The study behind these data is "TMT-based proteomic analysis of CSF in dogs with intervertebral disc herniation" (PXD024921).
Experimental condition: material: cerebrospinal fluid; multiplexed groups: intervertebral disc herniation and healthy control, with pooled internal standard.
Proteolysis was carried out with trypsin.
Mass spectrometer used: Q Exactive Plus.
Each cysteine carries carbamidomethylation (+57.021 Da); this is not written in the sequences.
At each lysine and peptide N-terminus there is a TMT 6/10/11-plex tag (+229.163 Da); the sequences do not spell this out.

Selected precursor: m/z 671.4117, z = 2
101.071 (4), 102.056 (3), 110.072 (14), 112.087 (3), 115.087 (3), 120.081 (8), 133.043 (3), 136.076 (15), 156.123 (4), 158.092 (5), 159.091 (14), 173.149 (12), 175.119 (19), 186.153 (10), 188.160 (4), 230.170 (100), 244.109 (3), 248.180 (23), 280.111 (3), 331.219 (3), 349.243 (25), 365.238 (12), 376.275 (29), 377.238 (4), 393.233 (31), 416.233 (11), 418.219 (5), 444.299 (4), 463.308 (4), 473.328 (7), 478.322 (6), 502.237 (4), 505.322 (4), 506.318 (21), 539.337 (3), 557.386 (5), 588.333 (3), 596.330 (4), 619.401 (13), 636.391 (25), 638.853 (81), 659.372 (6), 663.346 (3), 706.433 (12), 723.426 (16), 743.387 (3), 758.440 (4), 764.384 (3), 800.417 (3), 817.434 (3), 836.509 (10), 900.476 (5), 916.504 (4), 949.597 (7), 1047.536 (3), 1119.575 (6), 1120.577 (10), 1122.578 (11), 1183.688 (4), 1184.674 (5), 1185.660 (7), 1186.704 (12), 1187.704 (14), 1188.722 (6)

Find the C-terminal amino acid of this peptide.
Lysine [K].

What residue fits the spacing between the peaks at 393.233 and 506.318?
The gap amounts to 113.085; the matching residue is leucine or isoleucine (L/I) at residue mass 113.084.

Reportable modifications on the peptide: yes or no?
No.

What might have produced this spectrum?
YILSPYK, secure

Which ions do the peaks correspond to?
[(136.076, "imm. Y"), (230.170, "cleaved tag"), (365.238, "a1"), (376.275, "y1"), (393.233, "b1"), (478.322, "a2"), (506.318, "b2"), (539.337, "y2"), (619.401, "b3"), (636.391, "y3"), (706.433, "b4"), (723.426, "y4"), (836.509, "y5"), (949.597, "y6")]

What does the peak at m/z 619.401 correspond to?
It is b3 at m/z 619.401: the first 3 residues (YIL), charge 1+.